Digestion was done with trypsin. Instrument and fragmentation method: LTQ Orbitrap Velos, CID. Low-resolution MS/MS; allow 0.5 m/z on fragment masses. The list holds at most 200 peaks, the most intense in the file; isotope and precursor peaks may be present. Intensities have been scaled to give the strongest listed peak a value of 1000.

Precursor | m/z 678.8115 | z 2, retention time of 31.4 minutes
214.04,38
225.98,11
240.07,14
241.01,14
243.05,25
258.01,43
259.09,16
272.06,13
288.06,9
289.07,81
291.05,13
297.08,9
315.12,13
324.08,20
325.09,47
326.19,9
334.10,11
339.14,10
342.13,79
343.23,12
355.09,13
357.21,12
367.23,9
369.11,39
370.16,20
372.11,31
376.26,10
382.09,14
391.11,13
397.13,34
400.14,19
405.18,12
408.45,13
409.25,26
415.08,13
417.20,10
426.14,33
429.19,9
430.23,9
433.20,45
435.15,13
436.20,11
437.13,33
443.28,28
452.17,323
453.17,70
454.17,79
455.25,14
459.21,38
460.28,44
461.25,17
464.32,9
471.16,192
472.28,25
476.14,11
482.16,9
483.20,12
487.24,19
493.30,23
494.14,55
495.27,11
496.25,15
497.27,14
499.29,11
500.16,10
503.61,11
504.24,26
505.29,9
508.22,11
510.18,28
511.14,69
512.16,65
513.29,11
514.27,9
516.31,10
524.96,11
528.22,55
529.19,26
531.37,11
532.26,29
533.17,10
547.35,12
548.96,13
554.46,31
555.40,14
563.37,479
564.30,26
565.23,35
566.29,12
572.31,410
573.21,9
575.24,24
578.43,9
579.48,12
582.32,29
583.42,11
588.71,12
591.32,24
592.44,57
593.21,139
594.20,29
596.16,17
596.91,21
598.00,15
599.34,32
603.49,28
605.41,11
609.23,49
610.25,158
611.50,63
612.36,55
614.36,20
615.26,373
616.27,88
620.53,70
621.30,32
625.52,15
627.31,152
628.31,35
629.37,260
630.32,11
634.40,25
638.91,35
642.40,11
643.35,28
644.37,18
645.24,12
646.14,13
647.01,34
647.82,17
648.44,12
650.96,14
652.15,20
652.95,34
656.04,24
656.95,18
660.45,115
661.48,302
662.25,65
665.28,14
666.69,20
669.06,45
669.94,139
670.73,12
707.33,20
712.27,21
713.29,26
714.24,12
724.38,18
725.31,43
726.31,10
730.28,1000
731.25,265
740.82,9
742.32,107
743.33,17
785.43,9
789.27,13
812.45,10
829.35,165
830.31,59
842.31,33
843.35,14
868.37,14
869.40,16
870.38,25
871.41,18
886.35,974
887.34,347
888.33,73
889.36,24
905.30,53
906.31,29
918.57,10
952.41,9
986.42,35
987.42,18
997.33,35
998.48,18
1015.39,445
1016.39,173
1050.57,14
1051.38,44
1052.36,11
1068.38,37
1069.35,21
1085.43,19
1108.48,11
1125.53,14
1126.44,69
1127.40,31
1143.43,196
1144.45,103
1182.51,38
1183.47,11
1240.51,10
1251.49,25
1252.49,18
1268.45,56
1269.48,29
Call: VNQEGVDYYNR 0.99
PTMs: none | Chemical formula: C58H85N17O21 | Cleavages seen: 10 of 10 | Observed mass: 1355.608 Da | Order taken from the database: none
Identified fragments: b2 214.04; y2 289.07; b3-H2O 324.08; b3-NH3 325.09; b3 342.13; y3 452.17; b4-NH3 454.17; b4-NH3 13C 455.25; b4 471.16; b4 13C 472.28; b5-H2O 510.18; b5-NH3 511.14; b5 528.22; b5 13C 529.19; y9-H2O++ 563.37; y9++ 572.31; b6-H2O 609.23; b6-NH3 610.25; y4 615.26; y4 13C 616.27; b6 627.31; b6 13C 628.31; y10++ 629.37; prec-H2O++ 669.94; y5-H2O 712.27; y5-NH3 713.29; y5-NH3 13C 714.24; b7-NH3 725.31; b7-NH3 13C 726.31; y5 730.28; y5 13C 731.25; b7 742.32; b7 13C 743.33; y6 829.35; y6 13C 830.31; y7 886.35; y7 13C 887.34; b8 905.30; b8 13C 906.31; y8 1015.39; y8 13C 1016.39; b9-NH3 1051.38; b9-NH3 13C 1052.36; b9 1068.38; b9 13C 1069.35; y9-NH3 1126.44; y9-NH3 13C 1127.40; y9 1143.43; y9 13C 1144.45; b10 1182.51; b10 13C 1183.47